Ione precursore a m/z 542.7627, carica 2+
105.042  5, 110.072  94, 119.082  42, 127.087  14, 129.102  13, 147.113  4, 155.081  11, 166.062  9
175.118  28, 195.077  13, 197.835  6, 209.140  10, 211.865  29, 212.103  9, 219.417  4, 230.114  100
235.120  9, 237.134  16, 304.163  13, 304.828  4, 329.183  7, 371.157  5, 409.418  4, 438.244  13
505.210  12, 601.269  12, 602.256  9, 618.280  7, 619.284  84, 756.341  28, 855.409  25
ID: TQVHPW(diox)ER (prob. 0.90)
Molecular formula: C47H69N15O15
Precursor error: +1.0 ppm
Intensity explained: 71%
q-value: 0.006
Source protein: Glutamine synthetase (glnA, P12425)
Species: Bacillus subtilis
Annotated peaks:
b(2): 230.114
H immonium: 110.072
y(4): 619.284
y(5): 756.341
y(1): 175.118
y(6): 855.409
internal-VH: 237.134
y(2): 304.163
y(3)-NH3: 505.210
y(4)-H2O: 601.269
internal-VH-CO: 209.140
y(4)-NH3: 602.256
internal-HP: 235.120
b(2)-H2O: 212.103
b(3): 329.183

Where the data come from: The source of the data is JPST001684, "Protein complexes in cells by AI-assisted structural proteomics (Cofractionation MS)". Organism: Bacillus subtilis subsp. subtilis str. 168. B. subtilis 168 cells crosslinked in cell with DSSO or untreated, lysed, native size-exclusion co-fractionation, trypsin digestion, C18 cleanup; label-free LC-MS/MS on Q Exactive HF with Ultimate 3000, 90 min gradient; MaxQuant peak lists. Recorded for this sample: strain: 168. The protease used was trypsin.